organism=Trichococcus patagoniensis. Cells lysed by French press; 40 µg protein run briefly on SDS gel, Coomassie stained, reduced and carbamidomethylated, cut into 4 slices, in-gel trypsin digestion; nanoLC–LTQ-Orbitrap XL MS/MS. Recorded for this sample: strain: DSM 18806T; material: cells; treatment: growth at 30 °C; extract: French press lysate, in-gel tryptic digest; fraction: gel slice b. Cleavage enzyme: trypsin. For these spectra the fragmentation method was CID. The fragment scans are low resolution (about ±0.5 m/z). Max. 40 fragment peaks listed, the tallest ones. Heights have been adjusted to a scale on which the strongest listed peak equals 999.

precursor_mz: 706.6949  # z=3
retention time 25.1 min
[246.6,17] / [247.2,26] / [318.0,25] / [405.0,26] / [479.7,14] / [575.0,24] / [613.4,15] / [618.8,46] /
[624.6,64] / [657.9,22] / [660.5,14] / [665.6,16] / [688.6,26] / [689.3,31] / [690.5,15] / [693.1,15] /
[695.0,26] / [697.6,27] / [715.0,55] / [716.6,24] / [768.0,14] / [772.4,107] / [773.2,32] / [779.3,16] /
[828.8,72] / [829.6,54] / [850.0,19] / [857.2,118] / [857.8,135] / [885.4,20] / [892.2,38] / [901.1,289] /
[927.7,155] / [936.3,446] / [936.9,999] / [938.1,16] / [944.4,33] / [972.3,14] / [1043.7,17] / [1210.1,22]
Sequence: FVASGIDNPAGMKNPTSGNLK (confidence 0.99)
Mods: none | Chemical formula: C91H148N26O30S | Calculated mass: 2117.0575 Da | Share of listed intensity explained: 63% | Bond coverage: 7 of 20 | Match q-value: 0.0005 | Protein: Phospho-2-dehydro-3-deoxyheptonate aldolase (C8U37_11281, A0A2T5IJ43) | Protein positions: 169-189 | Precursor neutral mass: 2117.063 Da
What each peak is: b2 247.2, b3 318.0, b4 405.0, b6 575.0, y19^3 624.6, y14^2 715.0, y15^2 772.4, y16^2 828.8, y17^2 857.8, y18^2 901.1, y19-H2O^2 or y19-NH3^2 927.7, y19^2 936.9, b10 972.3